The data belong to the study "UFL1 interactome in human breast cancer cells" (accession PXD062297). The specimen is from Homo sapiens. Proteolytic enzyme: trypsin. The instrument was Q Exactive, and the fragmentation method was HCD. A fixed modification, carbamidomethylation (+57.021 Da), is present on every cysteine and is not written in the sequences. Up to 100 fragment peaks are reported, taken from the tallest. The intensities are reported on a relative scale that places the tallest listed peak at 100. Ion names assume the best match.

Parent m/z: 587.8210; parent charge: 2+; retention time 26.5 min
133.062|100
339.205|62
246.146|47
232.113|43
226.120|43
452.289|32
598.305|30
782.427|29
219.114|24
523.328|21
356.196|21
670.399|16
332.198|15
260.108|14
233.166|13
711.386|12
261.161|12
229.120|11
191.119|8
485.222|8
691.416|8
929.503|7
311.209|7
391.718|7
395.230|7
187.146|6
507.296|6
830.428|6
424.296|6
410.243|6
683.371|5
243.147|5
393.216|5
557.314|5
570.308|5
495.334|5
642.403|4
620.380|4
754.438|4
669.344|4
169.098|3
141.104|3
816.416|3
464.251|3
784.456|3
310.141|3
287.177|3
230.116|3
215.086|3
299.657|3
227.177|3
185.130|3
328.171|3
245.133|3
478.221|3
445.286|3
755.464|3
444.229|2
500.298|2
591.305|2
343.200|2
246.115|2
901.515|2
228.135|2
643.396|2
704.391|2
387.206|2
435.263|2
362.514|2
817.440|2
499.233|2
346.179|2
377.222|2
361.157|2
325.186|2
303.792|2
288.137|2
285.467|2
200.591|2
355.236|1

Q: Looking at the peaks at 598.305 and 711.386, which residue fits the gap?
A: The match is leucine or isoleucine (L/I): gap 113.081, residue mass 113.084.

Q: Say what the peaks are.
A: 133.06 is y1 +N, 246.15 is y2 +L, 393.22 is y3 +F, 464.25 is y4 +A, 260.11 is b2 +CV, 485.22 is b4 +PQ, 598.31 is b5 +I, 711.39 is b6 +I, 782.43 is b7 +A, 929.50 is b8 +F, 228.14 is y2-H2O, 229.12 is y2-NH3, 232.11 is a2, 570.31 is a5, 754.44 is a7, 185.13 is int IA, 191.12 is int AF-CO, 219.11 is int AF, 226.12 is int PQ, 227.18 is int II, 233.17 is int FL-CO, 261.16 is int FL, 332.20 is int IAF, 339.21 is int PQI, 355.24 is int QII, 445.29 is int IIAF, 452.29 is int PQII, 523.33 is int PQIIA, 670.40 is int PQIIAF

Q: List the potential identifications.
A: CVPQIIAFLN
Estimated confidence: high